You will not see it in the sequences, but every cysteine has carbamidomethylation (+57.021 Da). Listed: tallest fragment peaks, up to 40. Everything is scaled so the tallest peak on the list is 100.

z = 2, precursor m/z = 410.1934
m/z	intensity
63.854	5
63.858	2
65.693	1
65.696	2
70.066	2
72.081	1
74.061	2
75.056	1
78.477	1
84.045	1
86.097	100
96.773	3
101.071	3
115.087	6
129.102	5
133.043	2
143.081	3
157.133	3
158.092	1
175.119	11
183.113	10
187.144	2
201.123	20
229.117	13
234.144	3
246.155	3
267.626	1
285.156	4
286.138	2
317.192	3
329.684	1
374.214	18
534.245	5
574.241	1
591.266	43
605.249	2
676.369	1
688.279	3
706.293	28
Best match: LDGCGAAR [high, 99%]
PTMs: only the fixed ones
Elemental formula: C31H54N12O12S
Theoretical neutral mass: 818.3705 Da
Error: +2.1 ppm
Observed mass: 818.372 Da
Residues whose order the peaks leave open: none
Annotation:
ion	m/z
imm L/I	86.097
int AA-CO	115.087
imm C(cam)	133.043
int AA	143.081
y1-NH3+	158.092
y1+	175.119
a2+	201.123
b2+	229.117
y2+	246.155
y5++	267.626
b3+	286.138
y3+	317.192
y4+	374.214
y5+	534.245
y6-NH3+	574.241
y6+	591.266
y7-H2O+	688.279
y7+	706.293

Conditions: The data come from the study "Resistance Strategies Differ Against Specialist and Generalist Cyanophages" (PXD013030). Sample conditions: organism: Synechococcus; treatment: cyanophage infection. Digestion enzyme: trypsin. Peptides were fragmented with HCD and the spectra were recorded on Q Exactive.